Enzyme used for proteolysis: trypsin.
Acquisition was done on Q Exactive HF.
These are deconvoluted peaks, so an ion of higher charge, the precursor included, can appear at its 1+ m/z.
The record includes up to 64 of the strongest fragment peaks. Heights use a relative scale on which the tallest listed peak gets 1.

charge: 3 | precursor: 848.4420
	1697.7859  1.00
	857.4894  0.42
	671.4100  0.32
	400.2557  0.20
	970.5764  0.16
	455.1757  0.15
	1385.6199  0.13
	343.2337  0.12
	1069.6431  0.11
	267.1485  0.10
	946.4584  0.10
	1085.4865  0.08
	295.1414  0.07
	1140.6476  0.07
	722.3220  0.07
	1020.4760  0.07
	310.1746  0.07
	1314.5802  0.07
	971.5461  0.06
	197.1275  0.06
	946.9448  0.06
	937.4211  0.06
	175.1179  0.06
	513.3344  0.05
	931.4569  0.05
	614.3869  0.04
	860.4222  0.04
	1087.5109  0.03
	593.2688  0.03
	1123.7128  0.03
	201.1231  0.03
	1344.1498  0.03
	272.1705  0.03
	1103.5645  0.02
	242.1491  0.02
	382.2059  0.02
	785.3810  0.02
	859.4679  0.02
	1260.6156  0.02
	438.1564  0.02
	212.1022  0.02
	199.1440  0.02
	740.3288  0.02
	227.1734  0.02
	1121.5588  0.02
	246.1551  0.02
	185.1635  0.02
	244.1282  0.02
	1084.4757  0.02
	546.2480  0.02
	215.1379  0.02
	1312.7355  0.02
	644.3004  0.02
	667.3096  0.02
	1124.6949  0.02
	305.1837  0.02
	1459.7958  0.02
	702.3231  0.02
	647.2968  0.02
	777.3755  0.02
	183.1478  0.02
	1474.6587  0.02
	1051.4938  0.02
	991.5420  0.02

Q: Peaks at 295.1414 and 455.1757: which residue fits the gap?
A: For a gap of 160.0343, the match is cysteine (C) with carbamidomethylation, with residue mass 160.0306.

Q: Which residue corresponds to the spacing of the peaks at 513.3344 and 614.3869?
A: The spacing comes out at 101.0525. That corresponds to threonine (T), residue mass 101.0477.

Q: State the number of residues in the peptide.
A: Residue count: 23.

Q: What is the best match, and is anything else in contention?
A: FFC(cam)PGINTFFTAAVLWGTIGPVK - very strong

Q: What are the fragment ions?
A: 343.2337 y3, 400.2557 y4, 513.3344 y5, 614.3869 y6, 671.4100 y7, 857.4894 y8, 970.5764 y9, 1069.6431 y10, 295.1414 b2, 455.1757 b3, 722.3220 b6, 937.4211 b8, 1084.4757 b9, 1474.6587 b13, 1314.5802 b11-H2O, 1385.6199 b12-H2O, 267.1485 a2, 197.1275 internal-PV, 215.1379 internal-TI, 242.1491 internal-AAV, 244.1282 internal-TAA, 382.2059 internal-PGIN

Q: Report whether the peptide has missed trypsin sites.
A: Zero missed sites.

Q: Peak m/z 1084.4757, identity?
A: m/z 1084.4757 is assigned as b9, that is, the first 9 residues (FFCPGINTF), charge 1+.

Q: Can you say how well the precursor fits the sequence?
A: theoretical_mz=848.4434; error=-1.6 ppm.

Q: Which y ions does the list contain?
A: y3, y4, y5, y6, y7, y8, y9 and y10.